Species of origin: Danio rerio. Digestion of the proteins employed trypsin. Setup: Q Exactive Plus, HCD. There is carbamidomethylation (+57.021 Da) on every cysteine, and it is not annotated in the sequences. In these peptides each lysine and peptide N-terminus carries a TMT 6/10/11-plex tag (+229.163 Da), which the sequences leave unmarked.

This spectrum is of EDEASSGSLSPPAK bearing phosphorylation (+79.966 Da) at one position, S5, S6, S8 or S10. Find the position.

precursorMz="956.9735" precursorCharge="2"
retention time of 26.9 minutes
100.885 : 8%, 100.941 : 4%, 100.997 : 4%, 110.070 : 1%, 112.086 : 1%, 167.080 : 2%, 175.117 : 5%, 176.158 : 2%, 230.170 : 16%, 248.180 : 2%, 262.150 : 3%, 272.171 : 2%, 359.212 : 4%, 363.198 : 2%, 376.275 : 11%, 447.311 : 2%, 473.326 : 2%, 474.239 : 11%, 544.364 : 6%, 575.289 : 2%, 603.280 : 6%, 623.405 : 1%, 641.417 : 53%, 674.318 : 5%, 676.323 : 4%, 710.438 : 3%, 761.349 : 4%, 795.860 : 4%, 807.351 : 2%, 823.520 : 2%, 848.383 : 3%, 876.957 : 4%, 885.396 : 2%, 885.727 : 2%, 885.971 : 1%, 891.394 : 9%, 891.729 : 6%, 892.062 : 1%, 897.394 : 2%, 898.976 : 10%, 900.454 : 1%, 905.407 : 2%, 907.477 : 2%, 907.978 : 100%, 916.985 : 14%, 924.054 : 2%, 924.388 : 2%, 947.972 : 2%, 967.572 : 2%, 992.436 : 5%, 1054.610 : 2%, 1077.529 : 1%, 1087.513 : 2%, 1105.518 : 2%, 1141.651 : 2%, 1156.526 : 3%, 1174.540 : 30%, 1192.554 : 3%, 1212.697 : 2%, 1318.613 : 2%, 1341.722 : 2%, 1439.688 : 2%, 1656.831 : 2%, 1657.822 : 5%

Modification at S10 explains b8 at 992.436 and b9 at 1105.518; modification at S8 does not. The fragment evidence, b6 at 848.383, b8 at 992.436 and b9 at 1105.518, agrees with S10 but not with S6. The fragment evidence, b5 at 761.349, b6 at 848.383 and b8 at 992.436, agrees with S10 but not with S5. The modified residue is S10: EDEASSGSLS(+79.97)PPAK.

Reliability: 99%
Peak labels: y1 376.275; y2 447.311; y3 544.364; y4 641.417; y12 1439.688; b1 359.212; b2 474.239; b3 603.280; b4 674.318; b5 761.349; b6 848.383; b7 905.407; b8 992.436; b9 1105.518; y4-18 623.405; y5-98 710.438; y6-98 823.520; y8-98 967.572; y9-98 1054.610; y12-98 1341.722; b9-18 1087.513; b10-98 1174.540; a3 575.289; a9 1077.529; parent-98^2 907.978; whole tag 230.170